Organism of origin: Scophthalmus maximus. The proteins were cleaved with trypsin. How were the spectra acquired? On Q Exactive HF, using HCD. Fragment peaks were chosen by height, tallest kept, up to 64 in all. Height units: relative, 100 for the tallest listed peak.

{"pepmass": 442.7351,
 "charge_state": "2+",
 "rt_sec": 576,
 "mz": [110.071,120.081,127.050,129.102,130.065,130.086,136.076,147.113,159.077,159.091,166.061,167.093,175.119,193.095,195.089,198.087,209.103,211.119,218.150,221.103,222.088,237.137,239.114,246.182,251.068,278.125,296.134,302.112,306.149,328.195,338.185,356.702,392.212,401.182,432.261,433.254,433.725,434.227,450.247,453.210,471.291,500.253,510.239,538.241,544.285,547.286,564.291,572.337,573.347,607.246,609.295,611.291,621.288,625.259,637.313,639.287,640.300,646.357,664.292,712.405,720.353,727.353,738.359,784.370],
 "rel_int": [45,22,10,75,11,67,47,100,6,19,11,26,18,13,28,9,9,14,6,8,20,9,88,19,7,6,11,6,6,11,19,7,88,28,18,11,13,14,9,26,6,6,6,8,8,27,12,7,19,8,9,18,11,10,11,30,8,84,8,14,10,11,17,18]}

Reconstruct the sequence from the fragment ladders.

The precursor has m/z 442.7351 and charge 2+, which gives a neutral mass of 883.456 Da.

For the y series, read from the C-terminus and start from water plus a proton (19.018):
y1 147.113: +128.095 = K
y2 246.182: +99.069 = V
y3 432.261: +186.079 = W
y4 547.286: +115.025 = D
y5 646.357: +99.071 = V
The last y ion falls 238.11 short of MH+, which corresponds to a gap, perhaps H + T

The b ladder begins at 1.007 (a proton) and is read from the N-terminus:
b2 239.114: +238.107 = a gap, perhaps H + T
b3 338.185: +99.071 = V
b4 453.210: +115.025 = D
b5 639.287: +186.077 = W
b6 738.359: +99.072 = V
Last b ion to MH+ minus water: 128.09 = K

So far the sequence reads {238.107}VDWVK, with masses in place of the unread parts.

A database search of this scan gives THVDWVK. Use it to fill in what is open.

238.107: TH, 238.107 by calculation
The peptide's calculated mass is 883.455 Da.

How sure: almost certain, 99%
Peak assignments:
147.113 → y1
246.182 → y2
432.261 → y3
547.286 → y4
646.357 → y5
392.212 → y6^2
239.114 → b2
338.185 → b3
453.210 → b4
639.287 → b5
738.359 → b6
129.102 → y1-18
130.086 → y1-17
221.103 → b2-18
720.353 → b6-18
211.119 → a2
611.291 → a5
434.227 → p-17^2
237.137 → int HV
302.112 → int DW
401.182 → int VDW
500.253 → int VDWV
538.241 → int HVDW
110.071 → H immonium
159.091 → W immonium